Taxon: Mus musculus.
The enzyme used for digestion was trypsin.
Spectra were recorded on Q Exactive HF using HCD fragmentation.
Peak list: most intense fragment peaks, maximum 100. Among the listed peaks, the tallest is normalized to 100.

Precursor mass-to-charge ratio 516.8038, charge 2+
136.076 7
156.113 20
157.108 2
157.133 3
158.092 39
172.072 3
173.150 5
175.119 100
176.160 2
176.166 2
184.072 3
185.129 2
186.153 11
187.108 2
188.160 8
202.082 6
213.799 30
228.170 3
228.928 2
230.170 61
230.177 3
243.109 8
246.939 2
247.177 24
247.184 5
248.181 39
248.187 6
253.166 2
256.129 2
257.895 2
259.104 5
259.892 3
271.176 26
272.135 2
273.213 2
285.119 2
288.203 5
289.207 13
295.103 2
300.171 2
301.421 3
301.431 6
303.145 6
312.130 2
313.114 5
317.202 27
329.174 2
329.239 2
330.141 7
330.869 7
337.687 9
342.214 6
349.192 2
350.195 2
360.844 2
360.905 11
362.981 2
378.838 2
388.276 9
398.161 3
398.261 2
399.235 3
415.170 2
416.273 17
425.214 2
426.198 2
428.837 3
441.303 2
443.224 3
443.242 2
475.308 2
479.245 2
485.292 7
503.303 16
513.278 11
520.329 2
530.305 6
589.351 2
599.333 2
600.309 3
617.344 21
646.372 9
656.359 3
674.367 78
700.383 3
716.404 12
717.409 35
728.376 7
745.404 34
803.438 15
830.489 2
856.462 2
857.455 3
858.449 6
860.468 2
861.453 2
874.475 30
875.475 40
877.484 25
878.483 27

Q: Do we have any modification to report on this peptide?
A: Yes, modified as follows: a TMT 6/10/11-plex tag on the N-terminus.

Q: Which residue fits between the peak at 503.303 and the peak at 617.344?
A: A difference of 114.041 is observed; it matches asparagine (N), residue mass 114.043.

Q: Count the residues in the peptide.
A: Residue count: 8.

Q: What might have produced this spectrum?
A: (+229.16)-SVSNGALR
Probability: 0.99
Alternative assignments: none

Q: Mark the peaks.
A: 175.119 (y(1)) | 288.203 (y(2)) | 530.305 (y(5)) | 716.404 (y(7)) | 317.202 (b(1)) | 416.273 (b(2)) | 503.303 (b(3)) | 617.344 (b(4)) | 674.367 (b(5)) | 745.404 (b(6)) | 157.108 (y(1)-H2O) | 158.092 (y(1)-NH3) | 271.176 (y(2)-NH3) | 342.214 (y(3)-NH3) | 399.235 (y(4)-NH3) | 513.278 (y(5)-NH3) | 350.195 (y(7)-NH3^2) | 398.261 (b(2)-H2O) | 485.292 (b(3)-H2O) | 599.333 (b(4)-H2O) | 656.359 (b(5)-H2O) | 728.376 (b(6)-NH3) | 289.207 (a(1)) | 388.276 (a(2)) | 475.308 (a(3)) | 589.351 (a(4)) | 646.372 (a(5)) | 717.409 (a(6)) | 157.133 (int. AL-CO) | 172.072 (int. NG) | 184.072 (int. SN-H2O) | 185.129 (int. AL) | 187.108 (int. VS) | 202.082 (int. SN) | 243.109 (int. NGA) | 259.104 (int. SNG) | 330.141 (int. SNGA) | 230.170 (whole tag)

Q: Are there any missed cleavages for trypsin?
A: None were missed.

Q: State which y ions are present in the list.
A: y1, y2, y5 and y7.